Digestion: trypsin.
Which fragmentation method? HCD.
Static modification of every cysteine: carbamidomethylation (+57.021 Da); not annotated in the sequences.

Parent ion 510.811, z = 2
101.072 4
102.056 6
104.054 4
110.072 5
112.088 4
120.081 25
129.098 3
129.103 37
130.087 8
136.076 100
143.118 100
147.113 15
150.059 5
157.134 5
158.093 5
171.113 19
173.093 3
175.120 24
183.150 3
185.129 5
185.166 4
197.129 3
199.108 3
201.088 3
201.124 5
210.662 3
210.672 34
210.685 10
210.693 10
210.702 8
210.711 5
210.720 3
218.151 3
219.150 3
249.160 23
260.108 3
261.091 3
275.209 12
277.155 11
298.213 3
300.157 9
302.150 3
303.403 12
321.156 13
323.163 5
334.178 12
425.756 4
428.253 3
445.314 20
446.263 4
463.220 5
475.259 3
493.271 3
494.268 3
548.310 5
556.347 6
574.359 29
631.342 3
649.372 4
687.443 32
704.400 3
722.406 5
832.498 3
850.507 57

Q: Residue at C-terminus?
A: Lysine, symbol K.

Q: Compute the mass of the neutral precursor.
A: From (m/z − 1.00728) × 2 we get 1019.607 Da.

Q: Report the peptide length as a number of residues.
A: 9 residues.

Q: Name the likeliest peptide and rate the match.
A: GIYLEGLKK
P(correct): 0.99

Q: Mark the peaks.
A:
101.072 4 ?
102.056 6 E immonium
104.054 4 ?
110.072 5 ?
112.088 4 ?
120.081 25 ?
129.098 3 ?
129.103 37 y1-H2O
130.087 8 y1-NH3
136.076 100 Y immonium
143.118 100 a2
147.113 15 y1
150.059 5 ?
157.134 5 ?
158.093 5 ?
171.113 19 b2
173.093 3 ?
175.120 24 ?
183.150 3 ?
185.129 5 ?
185.166 4 ?
197.129 3 ?
199.108 3 ?
201.088 3 ?
201.124 5 ?
210.662 3 ?
210.672 34 ?
210.685 10 ?
210.693 10 ?
210.702 8 ?
210.711 5 ?
210.720 3 ?
218.151 3 ?
219.150 3 ?
249.160 23 internal-IY-CO
260.108 3 ?
261.091 3 ?
275.209 12 y2
277.155 11 internal-IY
298.213 3 ?
300.157 9 internal-LEG
302.150 3 ?
303.403 12 ?
321.156 13 ?
323.163 5 ?
334.178 12 b3
425.756 4 y7²⁺
428.253 3 internal-EGLK
445.314 20 y4
446.263 4 ?
463.220 5 internal-YLEG
475.259 3 ?
493.271 3 ?
494.268 3 ?
548.310 5 ?
556.347 6 y5-H2O
574.359 29 y5
631.342 3 ?
649.372 4 ?
687.443 32 y6
704.400 3 ?
722.406 5 ?
832.498 3 y7-H2O
850.507 57 y7

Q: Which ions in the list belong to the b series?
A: b2 and b3.